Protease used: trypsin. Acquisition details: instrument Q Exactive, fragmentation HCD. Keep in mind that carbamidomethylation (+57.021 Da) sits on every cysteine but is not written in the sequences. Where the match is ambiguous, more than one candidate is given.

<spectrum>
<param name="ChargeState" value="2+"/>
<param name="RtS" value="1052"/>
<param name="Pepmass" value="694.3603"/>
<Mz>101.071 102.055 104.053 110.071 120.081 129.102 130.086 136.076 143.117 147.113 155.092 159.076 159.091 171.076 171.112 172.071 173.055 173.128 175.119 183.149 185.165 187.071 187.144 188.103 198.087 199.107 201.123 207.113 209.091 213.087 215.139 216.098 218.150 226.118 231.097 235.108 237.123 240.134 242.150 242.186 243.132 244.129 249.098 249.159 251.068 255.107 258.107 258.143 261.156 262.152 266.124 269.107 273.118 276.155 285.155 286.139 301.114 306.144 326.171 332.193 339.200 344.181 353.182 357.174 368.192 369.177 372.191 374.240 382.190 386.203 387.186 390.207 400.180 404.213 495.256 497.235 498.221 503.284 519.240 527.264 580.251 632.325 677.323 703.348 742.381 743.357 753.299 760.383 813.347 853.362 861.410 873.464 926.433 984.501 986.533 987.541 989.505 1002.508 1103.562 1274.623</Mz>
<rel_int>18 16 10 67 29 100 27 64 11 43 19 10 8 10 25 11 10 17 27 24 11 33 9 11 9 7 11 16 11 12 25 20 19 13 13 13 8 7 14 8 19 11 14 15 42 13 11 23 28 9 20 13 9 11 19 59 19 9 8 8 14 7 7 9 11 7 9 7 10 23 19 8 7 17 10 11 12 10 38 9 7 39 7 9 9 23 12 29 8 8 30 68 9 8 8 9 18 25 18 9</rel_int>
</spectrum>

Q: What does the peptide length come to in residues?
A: The peptide is 12 residues long.

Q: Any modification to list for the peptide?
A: No modification to report.

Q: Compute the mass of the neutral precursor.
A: 1386.706 Da, where the mass equals 2 times (m/z − 1.00728).

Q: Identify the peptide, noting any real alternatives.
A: LGNTELQLDQEK (confident)

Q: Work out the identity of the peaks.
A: 147.11 = y1, 276.16 = y2, 404.21 = y3, 519.24 = y4, 632.33 = y5, 760.38 = y6, 873.46 = y7, 1002.51 = y8, 1103.56 = y9, 1274.62 = y11, 171.11 = b2, 285.16 = b3, 386.20 = b4, 984.50 = b9, 129.10 = y1-H2O, 130.09 = y1-NH3, 258.14 = y2-H2O, 387.19 = y3-NH3, 743.36 = y6-NH3, 368.19 = b4-H2O, 369.18 = b4-NH3, 497.24 = b5-H2O, 498.22 = b5-NH3, 143.12 = a2, 255.11 = internal GNT-H2O, 273.12 = internal GNT, 326.17 = internal TEL-H2O, 344.18 = internal TEL, 357.17 = internal QLD, 101.07 = immonium Q, 102.06 = immonium E

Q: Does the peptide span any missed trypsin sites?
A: No, none.